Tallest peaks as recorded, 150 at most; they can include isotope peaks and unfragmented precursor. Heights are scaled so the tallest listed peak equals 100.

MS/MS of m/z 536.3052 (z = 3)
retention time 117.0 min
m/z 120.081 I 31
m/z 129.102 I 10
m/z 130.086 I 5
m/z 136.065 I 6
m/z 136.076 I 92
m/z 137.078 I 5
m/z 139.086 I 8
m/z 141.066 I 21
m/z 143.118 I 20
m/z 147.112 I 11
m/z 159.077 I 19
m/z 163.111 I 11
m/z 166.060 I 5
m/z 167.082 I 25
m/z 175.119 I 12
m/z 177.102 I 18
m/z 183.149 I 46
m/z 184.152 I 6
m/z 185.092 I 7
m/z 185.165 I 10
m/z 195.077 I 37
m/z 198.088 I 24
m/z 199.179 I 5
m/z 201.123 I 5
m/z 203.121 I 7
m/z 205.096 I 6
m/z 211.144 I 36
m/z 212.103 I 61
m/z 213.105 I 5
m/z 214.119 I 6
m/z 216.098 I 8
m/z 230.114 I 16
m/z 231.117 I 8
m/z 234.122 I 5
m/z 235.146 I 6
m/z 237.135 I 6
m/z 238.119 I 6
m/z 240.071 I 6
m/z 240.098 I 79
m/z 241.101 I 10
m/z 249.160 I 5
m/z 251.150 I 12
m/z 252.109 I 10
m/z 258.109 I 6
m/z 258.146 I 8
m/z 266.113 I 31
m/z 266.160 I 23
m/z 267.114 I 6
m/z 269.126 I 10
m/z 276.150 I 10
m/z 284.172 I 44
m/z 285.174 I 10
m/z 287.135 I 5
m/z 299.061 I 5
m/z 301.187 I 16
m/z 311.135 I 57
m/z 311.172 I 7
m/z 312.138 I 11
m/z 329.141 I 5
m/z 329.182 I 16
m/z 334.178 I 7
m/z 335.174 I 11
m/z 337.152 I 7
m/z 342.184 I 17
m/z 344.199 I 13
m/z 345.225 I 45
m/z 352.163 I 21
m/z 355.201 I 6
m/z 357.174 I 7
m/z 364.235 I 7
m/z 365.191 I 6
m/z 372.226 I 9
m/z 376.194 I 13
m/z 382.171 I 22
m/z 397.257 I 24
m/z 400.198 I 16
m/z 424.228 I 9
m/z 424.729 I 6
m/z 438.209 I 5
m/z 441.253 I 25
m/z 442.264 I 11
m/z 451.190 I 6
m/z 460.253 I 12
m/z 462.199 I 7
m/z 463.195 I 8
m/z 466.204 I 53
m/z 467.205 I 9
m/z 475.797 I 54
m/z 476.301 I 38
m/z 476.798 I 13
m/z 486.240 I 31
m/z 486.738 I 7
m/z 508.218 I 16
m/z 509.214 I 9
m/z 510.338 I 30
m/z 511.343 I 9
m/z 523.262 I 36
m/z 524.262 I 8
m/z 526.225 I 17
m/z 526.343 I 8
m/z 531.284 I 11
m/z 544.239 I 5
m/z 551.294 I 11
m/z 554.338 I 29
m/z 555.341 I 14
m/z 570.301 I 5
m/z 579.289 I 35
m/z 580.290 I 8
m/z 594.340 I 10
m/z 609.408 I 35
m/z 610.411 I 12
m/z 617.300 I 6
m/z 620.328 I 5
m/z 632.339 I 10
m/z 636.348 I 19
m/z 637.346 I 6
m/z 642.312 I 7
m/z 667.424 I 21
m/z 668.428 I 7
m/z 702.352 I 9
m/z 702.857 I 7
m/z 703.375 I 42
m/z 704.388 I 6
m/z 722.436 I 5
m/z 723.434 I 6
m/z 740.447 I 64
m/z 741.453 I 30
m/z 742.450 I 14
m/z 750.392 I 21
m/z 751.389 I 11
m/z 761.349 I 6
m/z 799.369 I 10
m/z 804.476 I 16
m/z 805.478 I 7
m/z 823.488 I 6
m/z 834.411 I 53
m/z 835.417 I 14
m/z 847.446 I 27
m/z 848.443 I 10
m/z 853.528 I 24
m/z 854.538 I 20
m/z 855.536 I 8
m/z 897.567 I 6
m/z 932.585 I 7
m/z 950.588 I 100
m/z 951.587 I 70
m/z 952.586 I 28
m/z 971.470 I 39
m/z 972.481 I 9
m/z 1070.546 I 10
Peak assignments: [(147.112, "y1 +K"), (284.172, "y2 +H"), (397.257, "y3 +I"), (510.338, "y4 +I"), (609.408, "y5 +V"), (740.447, "y6 +M"), (853.528, "y7 +L"), (950.588, "y8 +P"), (475.797, "y8++"), (258.109, "b2 +[+57.0215]-EA"), (329.141, "b3 +A"), (544.239, "b6 +ASG"), (129.102, "y1-H2O"), (130.086, "y1-NH3"), (266.160, "y2-H2O"), (240.098, "b2-H2O"), (311.135, "b3-H2O"), (382.171, "b4-H2O"), (526.225, "b6-H2O"), (159.077, "a1"), (230.114, "a2"), (198.088, "int(ASG-H2O)"), (214.119, "int(AAA)"), (216.098, "int(ASG)"), (258.146, "int(SGL)"), (287.135, "int(AASG)"), (329.182, "int(ASGL)"), (342.184, "int(PLM)"), (344.199, "int(LMV)"), (364.235, "int(IIH)"), (441.253, "int(PLMV)"), (554.338, "int(PLMVI)"), (667.424, "int(PLMVII)"), (241.101, "b2-H2O isotope"), (285.174, "y2 isotope"), (312.138, "b3-H2O isotope"), (476.301, "y8++ isotope"), (476.798, "y8++ 2nd isotope"), (511.343, "y4 isotope"), (555.341, "int(PLMVI) isotope"), (610.411, "y5 isotope"), (668.428, "int(PLMVII) isotope"), (741.453, "y6 isotope"), (742.450, "y6 2nd isotope"), (854.538, "y7 isotope"), (855.536, "y7 2nd isotope"), (951.587, "y8 isotope"), (952.586, "y8 2nd isotope")]
Top candidate: [+57.0215]-EAAASGLPLMVIIHK
P(correct): 0.35
Close rivals: none

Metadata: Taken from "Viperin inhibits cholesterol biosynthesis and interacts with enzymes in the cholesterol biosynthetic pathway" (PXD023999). The sample analysed here came from Homo sapiens. Sample details: strain: HEK293T; material: cells; genotype: 3x-FLAG-viperin overexpression; treatment: anti-FLAG pull-down; extract: anti-FLAG immunoprecipitation. The sample was digested using trypsin. MS instrument: Orbitrap Fusion | fragmentation: HCD.